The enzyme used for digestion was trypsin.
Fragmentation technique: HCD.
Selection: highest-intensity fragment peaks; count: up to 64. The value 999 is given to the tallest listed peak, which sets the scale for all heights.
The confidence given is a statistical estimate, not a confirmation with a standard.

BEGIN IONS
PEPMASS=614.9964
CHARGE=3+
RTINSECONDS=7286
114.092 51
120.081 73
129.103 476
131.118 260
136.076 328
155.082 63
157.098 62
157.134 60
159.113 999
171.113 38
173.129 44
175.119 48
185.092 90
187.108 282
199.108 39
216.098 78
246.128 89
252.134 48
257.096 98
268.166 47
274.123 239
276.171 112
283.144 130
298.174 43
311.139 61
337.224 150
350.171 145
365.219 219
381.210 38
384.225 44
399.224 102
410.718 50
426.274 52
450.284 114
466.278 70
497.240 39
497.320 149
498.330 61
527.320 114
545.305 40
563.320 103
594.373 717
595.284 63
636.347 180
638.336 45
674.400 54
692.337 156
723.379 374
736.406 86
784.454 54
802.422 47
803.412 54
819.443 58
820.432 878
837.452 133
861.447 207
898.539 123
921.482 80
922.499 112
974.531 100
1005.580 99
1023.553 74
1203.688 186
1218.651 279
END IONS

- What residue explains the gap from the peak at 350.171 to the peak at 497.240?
  The gap equals 147.069 and corresponds to phenylalanine (F), which has a residue mass of 147.068.

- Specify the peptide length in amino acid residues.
  16 amino acid residues.

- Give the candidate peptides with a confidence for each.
  SVYFKPSLTPSGEFRK
Assignment confidence: confident

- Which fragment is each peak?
  159.113  a2
820.432  y7
129.103  y1-H2O
723.379  y6
136.076  imm Y
187.108  b2
1218.651  y11
636.347  y5
350.171  b3
283.144  int(YF-CO)
450.284  y3
922.499  b8
276.171  int(FK)
399.224  int(PSLT)
185.092  int(PS)
921.482  y8
1023.553  b9
120.081  imm F
157.098  int(PS-CO)
311.139  int(YF)
803.412  y7-NH3
426.274  int(KPSL)
410.718  y7 2+
802.422  y7-H2O
298.174  int(PSL)
497.240  b4
199.108  int(TP)
171.113  int(TP-CO)